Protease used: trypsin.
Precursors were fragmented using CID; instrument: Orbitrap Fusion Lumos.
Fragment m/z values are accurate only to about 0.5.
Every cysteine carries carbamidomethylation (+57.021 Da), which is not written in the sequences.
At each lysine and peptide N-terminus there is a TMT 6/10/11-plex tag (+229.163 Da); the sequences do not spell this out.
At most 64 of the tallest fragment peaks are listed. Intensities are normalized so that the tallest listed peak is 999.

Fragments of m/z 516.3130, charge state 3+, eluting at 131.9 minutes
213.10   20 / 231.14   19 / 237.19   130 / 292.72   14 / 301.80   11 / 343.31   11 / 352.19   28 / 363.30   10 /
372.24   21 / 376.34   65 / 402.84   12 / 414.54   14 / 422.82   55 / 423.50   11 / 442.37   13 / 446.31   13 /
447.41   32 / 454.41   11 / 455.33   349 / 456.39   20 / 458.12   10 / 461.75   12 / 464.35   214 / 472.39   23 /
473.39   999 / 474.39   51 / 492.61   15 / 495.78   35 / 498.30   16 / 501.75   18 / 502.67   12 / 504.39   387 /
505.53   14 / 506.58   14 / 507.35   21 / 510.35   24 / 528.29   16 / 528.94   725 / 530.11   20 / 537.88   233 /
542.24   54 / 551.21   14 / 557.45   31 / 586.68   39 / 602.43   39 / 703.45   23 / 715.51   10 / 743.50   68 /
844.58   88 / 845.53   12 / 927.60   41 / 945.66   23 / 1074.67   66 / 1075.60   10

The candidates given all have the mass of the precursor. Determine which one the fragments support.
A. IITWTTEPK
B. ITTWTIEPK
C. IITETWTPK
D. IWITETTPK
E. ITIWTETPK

Option A, IITWTTEPK. A count of matched b and y ions gives 16 for A, 10 for B, 9 for C, 9 for D and 13 for E.

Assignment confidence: secure, 99%
What each peak is: y1+ at 376.34; y2+ at 473.39; y2++ at 237.19; y3+ at 602.43; y4+ at 703.45; y4++ at 352.19; y6++ at 495.78; b3+ at 557.45; b4+ at 743.50; b4++ at 372.24; b5+ at 844.58; b5++ at 422.82; b6+ at 945.66; b7+ at 1074.67; b8++ at 586.68; y2-H2O+ at 455.33; b6-H2O+ at 927.60; b6-H2O++ at 464.35; b7-H2O++ at 528.94; prec-H2O+++ at 510.35; y2+ isotope at 474.39; b5+ isotope at 845.53; b7+ isotope at 1075.60